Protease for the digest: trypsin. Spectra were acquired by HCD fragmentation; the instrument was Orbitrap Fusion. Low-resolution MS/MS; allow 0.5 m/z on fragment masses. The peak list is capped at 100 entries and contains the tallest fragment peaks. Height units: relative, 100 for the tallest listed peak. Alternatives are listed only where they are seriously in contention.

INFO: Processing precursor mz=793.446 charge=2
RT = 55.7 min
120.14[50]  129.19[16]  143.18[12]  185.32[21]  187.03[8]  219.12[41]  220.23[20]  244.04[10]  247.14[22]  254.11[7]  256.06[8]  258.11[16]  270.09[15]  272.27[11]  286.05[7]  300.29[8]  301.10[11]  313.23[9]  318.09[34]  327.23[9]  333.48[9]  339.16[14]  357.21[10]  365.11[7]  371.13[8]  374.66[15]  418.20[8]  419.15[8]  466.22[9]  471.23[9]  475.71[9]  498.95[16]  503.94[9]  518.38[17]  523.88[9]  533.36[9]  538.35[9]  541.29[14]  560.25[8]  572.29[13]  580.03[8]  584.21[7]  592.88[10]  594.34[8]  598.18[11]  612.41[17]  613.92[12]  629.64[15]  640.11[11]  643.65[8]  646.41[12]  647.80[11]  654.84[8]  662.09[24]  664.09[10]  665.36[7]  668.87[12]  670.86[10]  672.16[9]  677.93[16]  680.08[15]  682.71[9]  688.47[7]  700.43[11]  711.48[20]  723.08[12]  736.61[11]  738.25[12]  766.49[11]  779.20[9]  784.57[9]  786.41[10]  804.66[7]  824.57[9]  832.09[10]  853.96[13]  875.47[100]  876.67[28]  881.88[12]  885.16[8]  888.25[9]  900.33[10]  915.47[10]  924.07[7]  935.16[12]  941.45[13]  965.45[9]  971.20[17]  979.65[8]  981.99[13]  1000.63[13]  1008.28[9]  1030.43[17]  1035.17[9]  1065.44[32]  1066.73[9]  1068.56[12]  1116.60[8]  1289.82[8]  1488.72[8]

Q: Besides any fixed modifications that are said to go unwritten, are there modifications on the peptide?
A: None.

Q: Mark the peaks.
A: 466.22 y4, 875.47 y9, 1116.60 y12, 286.05 b3, 357.21 b4, 541.29 b6, 598.18 b7, 711.48 b8, 339.16 b4-H2O, 187.03 a2, 258.11 a3, 784.57 precursor-H2O²⁺, 876.67 y9 isotope

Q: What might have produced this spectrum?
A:
1) VDAALAGLPAAVAPHGR (fairly high)

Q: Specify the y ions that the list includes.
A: y4, y9 and y12.

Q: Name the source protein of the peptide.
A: Glycosyltransferase family 4 protein (KEC54_25900, A0AAX3WGJ3), residues 431 to 447 (shared; other genes: 2).

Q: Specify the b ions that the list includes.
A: b3, b4, b6, b7 and b8.